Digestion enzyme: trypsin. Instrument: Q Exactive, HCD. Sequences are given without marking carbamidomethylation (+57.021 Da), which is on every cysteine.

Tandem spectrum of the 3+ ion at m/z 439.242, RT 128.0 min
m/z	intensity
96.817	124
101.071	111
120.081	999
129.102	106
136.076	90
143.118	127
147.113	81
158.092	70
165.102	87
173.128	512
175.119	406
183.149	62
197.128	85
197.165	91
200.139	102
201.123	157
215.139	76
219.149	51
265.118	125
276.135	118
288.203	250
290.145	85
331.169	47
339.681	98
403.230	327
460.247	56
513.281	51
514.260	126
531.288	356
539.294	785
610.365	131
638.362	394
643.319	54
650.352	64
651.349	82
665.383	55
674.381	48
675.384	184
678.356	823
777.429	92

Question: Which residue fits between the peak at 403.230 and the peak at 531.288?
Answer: The interval measures 128.058 and matches glutamine (Q), residue mass 128.059.

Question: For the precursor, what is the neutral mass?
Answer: The neutral mass is 1314.704 Da, from (m/z − 1.00728) × 3.

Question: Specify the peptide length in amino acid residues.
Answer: The peptide has 11 residues.

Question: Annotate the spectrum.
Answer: 101.071 -> imm. Q, 120.081 -> imm. F, 158.092 -> y1-NH3, 175.119 -> y1, 276.135 -> FQ internal, 290.145 -> y2, 331.169 -> y5-NH3^2+, 339.681 -> y5^2+, 403.230 -> y3, 513.281 -> y4-H2O, 514.260 -> y4-NH3, 531.288 -> y4, 539.294 -> b5, 610.365 -> a6, 638.362 -> b6, 678.356 -> y5, 777.429 -> y6

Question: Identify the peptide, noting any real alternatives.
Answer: RAPDVVFQLDR (99%)